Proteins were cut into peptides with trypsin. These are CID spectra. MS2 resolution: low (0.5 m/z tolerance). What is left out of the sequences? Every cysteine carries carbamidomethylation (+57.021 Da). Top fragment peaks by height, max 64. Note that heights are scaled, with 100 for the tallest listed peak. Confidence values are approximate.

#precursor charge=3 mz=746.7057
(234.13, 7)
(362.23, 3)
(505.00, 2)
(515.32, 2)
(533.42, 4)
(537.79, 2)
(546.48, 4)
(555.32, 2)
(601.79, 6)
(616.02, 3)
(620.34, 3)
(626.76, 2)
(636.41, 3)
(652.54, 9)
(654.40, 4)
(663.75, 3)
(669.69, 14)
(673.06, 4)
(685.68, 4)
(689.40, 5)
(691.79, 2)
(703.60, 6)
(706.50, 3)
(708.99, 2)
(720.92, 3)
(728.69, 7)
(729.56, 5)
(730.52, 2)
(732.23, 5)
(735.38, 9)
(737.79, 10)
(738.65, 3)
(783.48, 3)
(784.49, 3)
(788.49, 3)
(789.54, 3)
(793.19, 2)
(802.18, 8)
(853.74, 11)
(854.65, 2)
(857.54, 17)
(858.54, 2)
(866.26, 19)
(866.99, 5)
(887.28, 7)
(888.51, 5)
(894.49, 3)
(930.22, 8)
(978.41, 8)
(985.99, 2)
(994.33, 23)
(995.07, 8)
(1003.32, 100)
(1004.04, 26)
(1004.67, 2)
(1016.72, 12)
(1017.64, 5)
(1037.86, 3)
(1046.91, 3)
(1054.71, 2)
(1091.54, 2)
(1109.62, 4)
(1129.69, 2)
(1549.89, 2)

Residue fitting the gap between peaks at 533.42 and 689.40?
A difference of 155.98 is observed; it matches arginine (R), residue mass 156.10.

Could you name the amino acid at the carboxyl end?
K = lysine.

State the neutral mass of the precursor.
Subtract 1.00728 from the m/z and multiply the result by 3: 2237.095 Da.

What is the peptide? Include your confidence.
1) MTFKQEENTIEVVRPSDSK - 99%

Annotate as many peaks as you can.
| m/z | ion |
|---|---|
| 1003.32 | b17++ or y17++ |
| 866.26 | y15++ |
| 669.69 | y17+++ |
| 1016.72 | y9 |
| 853.74 | b14++ |
| 737.79 | y13++ |
| 930.22 | y16++ |
| 802.18 | y14++ |
| 234.13 | y2 |
| 1017.64 | y9 isotope |
| 689.40 | y6 |
| 673.06 | y12++ |
| 533.42 | y5 |
| 1109.62 | b9 |
| 788.49 | y7 |
| 362.23 | b3-H2O |
| 894.49 | b7 |
| 636.41 | b5 |
| 616.02 | y11++ |
| 1091.54 | b9-H2O |
| 555.32 | b9++ |
| 1549.89 | b13 |
| 515.32 | y5-H2O |
| 1129.69 | y10 |